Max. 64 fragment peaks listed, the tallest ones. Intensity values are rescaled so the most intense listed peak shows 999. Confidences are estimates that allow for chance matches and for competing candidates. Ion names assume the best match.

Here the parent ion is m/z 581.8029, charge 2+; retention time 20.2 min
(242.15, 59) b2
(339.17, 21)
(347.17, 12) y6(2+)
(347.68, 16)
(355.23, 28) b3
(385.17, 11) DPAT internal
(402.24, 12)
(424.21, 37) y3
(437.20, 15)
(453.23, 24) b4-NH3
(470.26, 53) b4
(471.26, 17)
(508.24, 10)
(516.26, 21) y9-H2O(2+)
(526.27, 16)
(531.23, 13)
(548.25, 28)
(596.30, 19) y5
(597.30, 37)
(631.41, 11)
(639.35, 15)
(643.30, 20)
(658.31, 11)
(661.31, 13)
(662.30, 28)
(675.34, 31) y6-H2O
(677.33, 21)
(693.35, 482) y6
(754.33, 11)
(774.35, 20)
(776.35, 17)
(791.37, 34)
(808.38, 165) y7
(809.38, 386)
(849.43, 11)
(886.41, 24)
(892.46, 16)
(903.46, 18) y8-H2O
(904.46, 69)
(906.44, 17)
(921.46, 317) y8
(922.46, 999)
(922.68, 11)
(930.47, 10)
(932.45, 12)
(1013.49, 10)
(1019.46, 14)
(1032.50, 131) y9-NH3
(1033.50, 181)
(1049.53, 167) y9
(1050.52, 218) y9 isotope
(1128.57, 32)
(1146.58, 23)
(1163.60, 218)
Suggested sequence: IQLDPATYNK
Probability correct: 0.99
Theoretical neutral mass: 1161.6030 Da
Mass error: -10.1 ppm
Intensity explained: 43%
Backbone bonds with an ion: 6 of 9
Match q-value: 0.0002
Source protein: Mitochondrial phosphate carrier protein (PDIGIT_LOCUS9679, A0A9W4XT27)

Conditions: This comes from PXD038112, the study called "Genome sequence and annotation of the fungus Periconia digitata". Origin (species): Periconia digitata. Recorded for this sample: strain: Y3 (CNCM I-4278); material: mycelium. Digestion: trypsin. MS instrument: timsTOF Pro.